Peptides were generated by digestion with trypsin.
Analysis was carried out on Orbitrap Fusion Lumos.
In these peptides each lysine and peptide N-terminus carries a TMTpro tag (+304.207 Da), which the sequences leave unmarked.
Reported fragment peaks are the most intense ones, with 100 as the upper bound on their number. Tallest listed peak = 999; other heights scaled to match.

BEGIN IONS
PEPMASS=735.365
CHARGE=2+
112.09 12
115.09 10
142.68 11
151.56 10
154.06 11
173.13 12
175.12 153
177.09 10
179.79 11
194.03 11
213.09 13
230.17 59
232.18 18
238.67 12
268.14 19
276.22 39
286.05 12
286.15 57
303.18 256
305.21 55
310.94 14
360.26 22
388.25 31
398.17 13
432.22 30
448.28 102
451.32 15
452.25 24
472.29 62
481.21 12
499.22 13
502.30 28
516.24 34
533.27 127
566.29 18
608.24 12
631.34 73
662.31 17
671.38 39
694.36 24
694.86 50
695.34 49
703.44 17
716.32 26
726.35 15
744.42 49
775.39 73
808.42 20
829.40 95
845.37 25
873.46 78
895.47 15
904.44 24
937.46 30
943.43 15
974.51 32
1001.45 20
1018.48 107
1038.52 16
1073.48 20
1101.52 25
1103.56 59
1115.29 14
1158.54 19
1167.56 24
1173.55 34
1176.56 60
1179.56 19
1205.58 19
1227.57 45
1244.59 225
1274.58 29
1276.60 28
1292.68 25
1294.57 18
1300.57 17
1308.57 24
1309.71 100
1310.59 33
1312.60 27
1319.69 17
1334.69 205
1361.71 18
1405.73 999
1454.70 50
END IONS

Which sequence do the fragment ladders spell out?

Precursor (2+) at m/z 735.365: neutral mass 1468.715 Da.

With water plus a proton (19.018) as the starting point, the y ladder from the C-terminus reads:
y1 175.12: +156.10 = R
y2 303.18: +128.06 = Q
y3 432.22: +129.04 = E
y4 533.27: +101.05 = T
y5 662.31: +129.04 = E
y6 775.39: +113.08 = L/I
y7 904.44: +129.05 = E
y8 1018.48: +114.04 = N
Mass difference, last y ion to MH+: 451.24 = M(+15.99) with the terminal +304.21

We read the b series from the N-terminus, starting from a proton (1.007):
b1 452.25: +451.24 = M(+15.99) with the terminal +304.21
b2 566.29: +114.04 = N
b3 695.34: +129.05 = E
b4 808.42: +113.08 = L/I
b5 937.46: +129.04 = E
b6 1038.52: +101.06 = T
b7 1167.56: +129.04 = E
From the final b ion to the full peptide (MH+, water subtracted): 284.15 = a gap that could be Q + R

For the matched peptide, M[Oxidation]NELETEQR, the calculated mass is 1468.715 Da. The mass differences alone cannot distinguish L from I.

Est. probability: 99%
Peak labels:
112.09,immonium R-NH3
175.12,y1
286.15,y2-NH3
303.18,y2
305.21,cleaved tag
432.22,y3
452.25,b1
502.30,b2-CH4SO
516.24,y4-NH3
533.27,y4
566.29,b2
631.34,b3-CH4SO
662.31,y5
695.34,b3
726.35,precursor-H2O++
744.42,b4-CH4SO
775.39,y6
808.42,b4
873.46,b5-CH4SO
904.44,y7
937.46,b5
974.51,b6-CH4SO
1001.45,y8-NH3
1018.48,y8
1038.52,b6
1103.56,b7-CH4SO
1167.56,b7